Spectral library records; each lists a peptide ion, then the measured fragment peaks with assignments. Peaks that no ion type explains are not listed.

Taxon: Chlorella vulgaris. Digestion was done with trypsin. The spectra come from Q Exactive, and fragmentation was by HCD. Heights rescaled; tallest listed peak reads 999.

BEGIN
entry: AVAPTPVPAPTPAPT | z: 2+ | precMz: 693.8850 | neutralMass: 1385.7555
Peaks
102.06 = 49 (y(1)-18)
143.12 = 71 (a(2))
171.11 = 170 (b(2))
199.11 = 166 (y(2)-18)
217.12 = 999 (y(2))
242.15 = 46 (b(3))
266.15 = 31 (PAP internal)
268.17 = 47 (VAP internal)
270.14 = 46 (y(3)-18)
278.15 = 47 (PTP-18 internal)
296.16 = 39 (PTP internal)
339.20 = 43 (b(4))
365.22 = 42 (PVPA internal)
367.19 = 125 (y(4)-18)
385.21 = 129 (y(4))
395.23 = 106 (PTPV internal)
440.25 = 33 (b(5))
535.29 = 97 (PAPTPA internal)
537.30 = 32 (b(6))
563.32 = 71 (PTPVPA internal)
583.31 = 69 (y(6))
636.38 = 54 (b(7))
733.39 = 33 (y(8)-18)
751.40 = 70 (y(8))
804.46 = 43 (b(9))
END
Certainty: near certain